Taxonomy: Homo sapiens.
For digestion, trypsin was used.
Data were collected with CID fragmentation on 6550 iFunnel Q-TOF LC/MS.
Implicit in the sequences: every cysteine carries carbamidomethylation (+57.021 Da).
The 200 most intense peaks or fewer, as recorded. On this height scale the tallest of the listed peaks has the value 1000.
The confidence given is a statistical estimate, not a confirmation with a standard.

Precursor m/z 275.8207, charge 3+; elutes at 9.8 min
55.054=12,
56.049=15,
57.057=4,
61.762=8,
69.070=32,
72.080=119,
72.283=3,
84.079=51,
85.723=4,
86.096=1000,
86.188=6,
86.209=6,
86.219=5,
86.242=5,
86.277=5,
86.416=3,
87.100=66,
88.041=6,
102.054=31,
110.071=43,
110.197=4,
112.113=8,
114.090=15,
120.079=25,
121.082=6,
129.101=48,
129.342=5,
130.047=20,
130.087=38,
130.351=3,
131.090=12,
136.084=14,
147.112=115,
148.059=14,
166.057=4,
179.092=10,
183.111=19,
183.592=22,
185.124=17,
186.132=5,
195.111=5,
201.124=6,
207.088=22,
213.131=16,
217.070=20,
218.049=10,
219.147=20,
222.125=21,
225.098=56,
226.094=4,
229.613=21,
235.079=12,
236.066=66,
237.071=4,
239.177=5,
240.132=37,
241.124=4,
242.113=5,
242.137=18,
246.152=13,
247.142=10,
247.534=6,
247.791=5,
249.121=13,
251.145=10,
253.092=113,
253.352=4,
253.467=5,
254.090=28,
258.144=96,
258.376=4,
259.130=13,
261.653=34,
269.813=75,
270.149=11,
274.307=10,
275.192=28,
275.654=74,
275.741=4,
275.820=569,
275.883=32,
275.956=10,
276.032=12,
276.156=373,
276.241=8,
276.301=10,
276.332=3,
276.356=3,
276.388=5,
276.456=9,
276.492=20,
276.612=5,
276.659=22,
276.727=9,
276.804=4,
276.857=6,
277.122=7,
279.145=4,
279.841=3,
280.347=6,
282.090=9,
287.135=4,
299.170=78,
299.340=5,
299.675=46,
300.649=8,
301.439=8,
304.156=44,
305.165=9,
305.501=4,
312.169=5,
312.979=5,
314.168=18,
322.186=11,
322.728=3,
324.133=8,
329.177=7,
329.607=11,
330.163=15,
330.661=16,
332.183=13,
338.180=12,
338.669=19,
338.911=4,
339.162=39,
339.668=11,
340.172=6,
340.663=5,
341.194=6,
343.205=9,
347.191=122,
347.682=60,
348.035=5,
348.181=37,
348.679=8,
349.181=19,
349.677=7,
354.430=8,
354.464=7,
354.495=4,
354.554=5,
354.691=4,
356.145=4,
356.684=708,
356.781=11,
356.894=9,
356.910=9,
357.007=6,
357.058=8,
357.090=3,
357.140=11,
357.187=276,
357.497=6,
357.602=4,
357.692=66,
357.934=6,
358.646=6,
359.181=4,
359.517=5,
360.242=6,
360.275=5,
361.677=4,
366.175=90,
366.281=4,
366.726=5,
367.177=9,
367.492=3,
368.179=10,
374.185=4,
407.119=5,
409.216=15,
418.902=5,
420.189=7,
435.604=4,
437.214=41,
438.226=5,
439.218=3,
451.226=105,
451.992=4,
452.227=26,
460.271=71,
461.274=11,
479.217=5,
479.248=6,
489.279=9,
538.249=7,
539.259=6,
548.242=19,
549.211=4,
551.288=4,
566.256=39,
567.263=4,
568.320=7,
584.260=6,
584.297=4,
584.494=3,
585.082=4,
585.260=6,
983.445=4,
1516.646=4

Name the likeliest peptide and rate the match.
LDHLAEK 99%

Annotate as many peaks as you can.
ion	m/z
imm. L/I	86.096
y6^2	356.684
prec^3	275.820
y3	347.191
y1	147.112
int. DH	253.092
int. HLAE	451.226
y2-H2O	258.144
b3	366.175
y5^2	299.170
prec-H2O^3	269.813
y4	460.271
y6-H2O^2	347.682
int. DH-CO	225.098
imm. K-NH3	84.079
y1-H2O	129.101
y5^2 13C	299.675
imm. H	110.071
int. DHLA	437.214
y1-NH3	130.087
b4^2	240.132
y6-H2O^2 13C	348.181
imm. E	102.054
int. HLAE 13C	452.227
b3^2	183.592
y4-NH3^2	222.125
int. LAE	314.168
y3-NH3	330.163
y2-NH3	259.130
a3	338.180
y4 13C	461.274
int. HLA	322.186
prec-H2O^3 13C	270.149
b3 13C	367.177
y6-H2O^2 13C2	348.679
y3-H2O	329.177
a2	201.124

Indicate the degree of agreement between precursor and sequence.
The calculated m/z comes out at 275.8203, for an error of +1.3 ppm.

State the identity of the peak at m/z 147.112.
Peak at m/z 147.112, assigned y1: the last residue (K), charge 1+.

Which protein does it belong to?
Alpha-actinin-1 (ACTN1, P12814), residues 392 to 398; the same sequence is also encoded elsewhere (other genes: 1).